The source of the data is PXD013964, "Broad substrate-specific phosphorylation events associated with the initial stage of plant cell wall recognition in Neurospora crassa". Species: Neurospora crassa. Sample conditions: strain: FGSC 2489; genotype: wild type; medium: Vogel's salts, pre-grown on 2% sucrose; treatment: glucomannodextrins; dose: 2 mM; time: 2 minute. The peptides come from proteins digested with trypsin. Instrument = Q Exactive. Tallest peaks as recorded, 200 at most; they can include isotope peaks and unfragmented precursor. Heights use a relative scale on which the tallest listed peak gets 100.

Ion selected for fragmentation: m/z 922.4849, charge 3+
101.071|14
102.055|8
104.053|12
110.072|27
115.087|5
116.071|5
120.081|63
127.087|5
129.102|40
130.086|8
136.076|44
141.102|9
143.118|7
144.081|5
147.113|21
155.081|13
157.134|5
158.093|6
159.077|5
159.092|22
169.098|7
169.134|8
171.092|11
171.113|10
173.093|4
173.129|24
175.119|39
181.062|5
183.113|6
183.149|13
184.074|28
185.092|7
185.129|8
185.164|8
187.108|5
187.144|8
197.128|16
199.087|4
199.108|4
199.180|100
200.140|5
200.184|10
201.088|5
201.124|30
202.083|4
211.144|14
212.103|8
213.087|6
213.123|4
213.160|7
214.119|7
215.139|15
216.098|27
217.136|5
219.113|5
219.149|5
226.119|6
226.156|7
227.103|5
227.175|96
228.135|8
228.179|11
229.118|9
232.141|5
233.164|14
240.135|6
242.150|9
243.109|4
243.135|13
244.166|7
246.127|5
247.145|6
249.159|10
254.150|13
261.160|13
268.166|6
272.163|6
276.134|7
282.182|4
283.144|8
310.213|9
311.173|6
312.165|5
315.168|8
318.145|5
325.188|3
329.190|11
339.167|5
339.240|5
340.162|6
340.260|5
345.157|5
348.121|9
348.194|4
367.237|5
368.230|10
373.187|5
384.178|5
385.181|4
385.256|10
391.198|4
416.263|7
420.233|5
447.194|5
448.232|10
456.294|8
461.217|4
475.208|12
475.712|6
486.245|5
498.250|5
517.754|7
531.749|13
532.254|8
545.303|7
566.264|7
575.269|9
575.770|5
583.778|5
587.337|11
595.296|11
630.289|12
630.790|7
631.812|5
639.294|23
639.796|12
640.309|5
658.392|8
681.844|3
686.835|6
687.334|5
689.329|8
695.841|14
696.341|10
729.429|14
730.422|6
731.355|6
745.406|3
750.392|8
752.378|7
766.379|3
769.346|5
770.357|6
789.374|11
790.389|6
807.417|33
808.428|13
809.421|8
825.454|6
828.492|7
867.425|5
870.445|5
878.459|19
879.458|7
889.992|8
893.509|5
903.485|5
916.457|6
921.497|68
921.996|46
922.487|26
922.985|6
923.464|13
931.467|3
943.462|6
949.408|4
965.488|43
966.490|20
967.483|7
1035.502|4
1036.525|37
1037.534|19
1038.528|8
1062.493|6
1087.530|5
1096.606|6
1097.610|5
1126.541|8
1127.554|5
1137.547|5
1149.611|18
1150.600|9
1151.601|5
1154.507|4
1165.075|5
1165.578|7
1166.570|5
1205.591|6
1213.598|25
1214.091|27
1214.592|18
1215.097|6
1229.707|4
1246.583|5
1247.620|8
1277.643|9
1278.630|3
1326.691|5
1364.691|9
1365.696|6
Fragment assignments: y1+ at 175.119 | y3+ at 385.256 | y4+ at 456.294 | y5+ at 587.337 | y6+ at 750.392 | y7+ at 807.417 | y8+ at 878.459 | y9+ at 965.488 | y10+ at 1036.525 | y11+ at 1149.611 | y13+ at 1364.691 | y17++ at 916.457 | y22++ at 1165.075 | y23++ at 1213.598 | y25++ at 1326.691 | b2+ at 227.175 | b3+ at 340.260 | y1-NH3+ at 158.093 | y3-NH3+ at 368.230 | y7-NH3+ at 790.389 | a2+ at 199.180 | p+++ at 922.487 | internal-PG-CO at 127.087 | internal-AP-CO at 141.102 | internal-PG at 155.081 | internal-LA-CO at 157.134 | internal-AS at 159.077 | internal-AP at 169.098 | internal-LS-CO at 173.129 | internal-LS-H2O at 183.113 | internal-LP-CO at 183.149 | internal-LA at 185.129 | internal-LS at 201.124 | internal-LP at 211.144 | internal-GVG at 214.119 | internal-SQ at 216.098 | internal-QL at 242.150 | internal-PGV at 254.150 | internal-LPG at 268.166 | internal-LAS at 272.163 | internal-API at 282.182 | internal-PGVG at 311.173 | internal-LPGV at 367.237 | internal-PGVGH at 448.232 | internal-PGVGHF at 595.296 | immonium Q at 101.071 | immonium M at 104.053 | immonium H at 110.072 | immonium F at 120.081 | immonium Y at 136.076 | a2+ iso1 at 200.184 | b2+ iso1 at 228.179 | y8+ iso1 at 879.458 | y9+ iso1 at 966.490 | y10+ iso1 at 1037.534 | y22++ iso1 at 1165.578 | y23++ iso1 at 1214.091 | y23++ iso2 at 1214.592 | y23++ iso3 at 1215.097 | y13+ iso1 at 1365.696
Assignment: LILPGVGHFGHC[Carbamidomethyl]LSQLASAGYMAPIR
Estimated probability: 99%
Runners-up: none
Formula: C125H197N35O32S2
Matched intensity: 48%
Cleavages seen: 16 of 25
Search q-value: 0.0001
Species: Neurospora crassa
Order not fixed by the main ion series: G5-F9, G10-L13, S14-Q15, P24-I25